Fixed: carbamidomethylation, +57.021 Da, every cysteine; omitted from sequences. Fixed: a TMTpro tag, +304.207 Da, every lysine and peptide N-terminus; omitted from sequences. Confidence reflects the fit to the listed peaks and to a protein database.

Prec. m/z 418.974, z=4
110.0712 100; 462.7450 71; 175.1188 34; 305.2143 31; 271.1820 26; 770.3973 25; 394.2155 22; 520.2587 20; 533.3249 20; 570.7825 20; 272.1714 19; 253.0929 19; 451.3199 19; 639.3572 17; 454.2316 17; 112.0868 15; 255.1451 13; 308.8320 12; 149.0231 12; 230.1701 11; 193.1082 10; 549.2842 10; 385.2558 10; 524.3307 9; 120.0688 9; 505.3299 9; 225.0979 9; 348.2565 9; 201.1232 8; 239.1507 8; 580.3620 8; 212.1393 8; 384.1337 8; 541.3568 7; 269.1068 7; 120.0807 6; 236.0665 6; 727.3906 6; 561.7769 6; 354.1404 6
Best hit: DITDHMDRLPR 99%
Intensity explained: 81%
Backbone bonds with an ion: 8 of 10
Neutral mass: 1671.867 Da
Fragment ions:
y1	175.1188
y2	272.1714
y3	385.2558
y4	541.3568
y4^2	271.1820
y6^2	394.2155
y7^2	462.7450
y7^3	308.8320
y8^2	520.2587
y9^2	570.7825
b2	533.3249
y2-17	255.1451
y4-17	524.3307
y5-17	639.3572
y6-17	770.3973
y7-17^2	454.2316
y9-18^2	561.7769
a2	505.3299
internal DH-28	225.0979
internal DH	253.0929
internal HM	269.1068
internal TDH	354.1404
internal DHM	384.1337
immonium H	110.0712
immonium R-17	112.0868
tag ion	305.2143

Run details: Material from Homo sapiens was analysed. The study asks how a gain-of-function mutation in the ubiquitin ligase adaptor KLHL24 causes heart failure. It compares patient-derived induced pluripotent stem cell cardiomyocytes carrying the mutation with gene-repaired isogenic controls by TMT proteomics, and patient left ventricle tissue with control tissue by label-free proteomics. The proteins underwent trypsin digestion. These are HCD spectra acquired on Orbitrap Exploris 480.